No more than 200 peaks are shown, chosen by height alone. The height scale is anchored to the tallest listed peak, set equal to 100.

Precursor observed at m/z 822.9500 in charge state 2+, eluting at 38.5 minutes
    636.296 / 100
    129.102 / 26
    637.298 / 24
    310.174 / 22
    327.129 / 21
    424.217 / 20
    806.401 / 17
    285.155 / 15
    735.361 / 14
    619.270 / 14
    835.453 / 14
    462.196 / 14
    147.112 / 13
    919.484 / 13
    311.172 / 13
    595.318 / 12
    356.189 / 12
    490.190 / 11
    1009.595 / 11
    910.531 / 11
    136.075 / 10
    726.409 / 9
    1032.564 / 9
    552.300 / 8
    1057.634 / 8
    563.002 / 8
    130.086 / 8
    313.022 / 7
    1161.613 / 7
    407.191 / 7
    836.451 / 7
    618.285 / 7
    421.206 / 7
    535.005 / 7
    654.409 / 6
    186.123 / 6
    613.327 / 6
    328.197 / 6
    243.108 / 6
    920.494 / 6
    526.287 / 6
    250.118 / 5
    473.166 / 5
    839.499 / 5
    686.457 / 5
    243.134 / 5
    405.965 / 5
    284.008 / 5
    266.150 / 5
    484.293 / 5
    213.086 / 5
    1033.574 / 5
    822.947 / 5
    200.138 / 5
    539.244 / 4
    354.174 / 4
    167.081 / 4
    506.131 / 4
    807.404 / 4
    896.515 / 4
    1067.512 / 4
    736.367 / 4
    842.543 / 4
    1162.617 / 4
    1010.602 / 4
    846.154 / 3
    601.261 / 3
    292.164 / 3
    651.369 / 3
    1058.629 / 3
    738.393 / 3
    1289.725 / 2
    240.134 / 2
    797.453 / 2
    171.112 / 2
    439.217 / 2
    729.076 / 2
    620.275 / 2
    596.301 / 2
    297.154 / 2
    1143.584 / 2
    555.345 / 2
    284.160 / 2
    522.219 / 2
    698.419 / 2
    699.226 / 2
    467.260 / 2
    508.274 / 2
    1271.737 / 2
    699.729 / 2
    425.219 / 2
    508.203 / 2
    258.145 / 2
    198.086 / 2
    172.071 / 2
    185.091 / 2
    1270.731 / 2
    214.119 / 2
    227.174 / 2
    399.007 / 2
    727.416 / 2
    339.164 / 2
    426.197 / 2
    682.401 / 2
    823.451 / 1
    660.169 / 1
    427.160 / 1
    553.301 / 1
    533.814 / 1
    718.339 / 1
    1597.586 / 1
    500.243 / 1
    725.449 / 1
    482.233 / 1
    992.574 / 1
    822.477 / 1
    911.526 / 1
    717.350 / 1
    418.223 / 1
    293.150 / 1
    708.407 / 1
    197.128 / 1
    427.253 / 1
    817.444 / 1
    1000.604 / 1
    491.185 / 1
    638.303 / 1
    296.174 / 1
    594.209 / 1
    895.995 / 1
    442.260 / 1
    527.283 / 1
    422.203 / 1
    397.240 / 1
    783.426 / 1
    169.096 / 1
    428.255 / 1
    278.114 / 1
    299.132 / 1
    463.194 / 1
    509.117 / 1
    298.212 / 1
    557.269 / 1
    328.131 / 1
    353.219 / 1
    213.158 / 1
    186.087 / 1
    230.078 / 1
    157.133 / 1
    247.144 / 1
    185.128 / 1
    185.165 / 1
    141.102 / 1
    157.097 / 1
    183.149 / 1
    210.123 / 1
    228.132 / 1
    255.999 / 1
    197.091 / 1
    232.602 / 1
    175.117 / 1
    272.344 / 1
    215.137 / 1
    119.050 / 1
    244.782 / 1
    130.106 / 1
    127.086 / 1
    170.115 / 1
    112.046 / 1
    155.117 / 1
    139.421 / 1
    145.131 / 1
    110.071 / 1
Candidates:
1. N(+0.98)LVRELLAVPDNYK, probability 0.99
Modified residues: deamidation on N1; Theoretical neutral mass: 1643.8883 Da; Neutral mass: 1643.885 Da; Order taken from the database: N1-R4
Annotated peaks: y1 147.11, y2 310.17, y3 424.22, y4 539.24, y5 636.30, y6 735.36, y7 806.40, y8 919.48, y9 1032.56, y10 1161.61, b5 613.33, b6 726.41, b7 839.50, b8 910.53, b9 1009.60, y1-H2O 129.10, y1-NH3 130.09, y2-H2O 292.16, y2-NH3 293.15, y3-NH3 407.19, y4-NH3 522.22, y5-H2O 618.29, y5-NH3 619.27, y6-H2O 717.35, y6-NH3 718.34, y9-NH3²⁺ 508.27, b4-NH3 467.26, b5-H2O 595.32, b5-NH3 596.30, b6-H2O 708.41, b9-NH3 992.57, a6 698.42, parent²⁺ 822.95, internal LA-CO 157.13, internal AV 171.11, internal PD-CO 185.09, internal LA 185.13, internal LV-CO 185.17, internal VP 197.13, internal PD 213.09, internal LV 213.16, internal EL-CO 215.14, internal LL 227.17, internal DN 230.08, internal EL 243.13, internal NY-CO 250.12, internal NY 278.11, internal LLA 298.21, internal PDN 327.13, internal VPDN 426.20, internal ELLA 427.25, internal PDNY 490.19, immonium Y 136.08, y1-H2O isotope 130.11, internal PDN isotope 328.13, y3 isotope 425.22, y5-NH3 isotope 620.28, y5 isotope 637.30, y5 2nd isotope 638.30, b6 isotope 727.42, y6 isotope 736.37, y7 isotope 807.40, parent²⁺ isotope 823.45, b8 isotope 911.53, y8 isotope 920.49, b9 isotope 1010.60, y9 isotope 1033.57, y10 isotope 1162.62

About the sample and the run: Species of origin: Homo sapiens. Tandem mass spectra were obtained by HCD.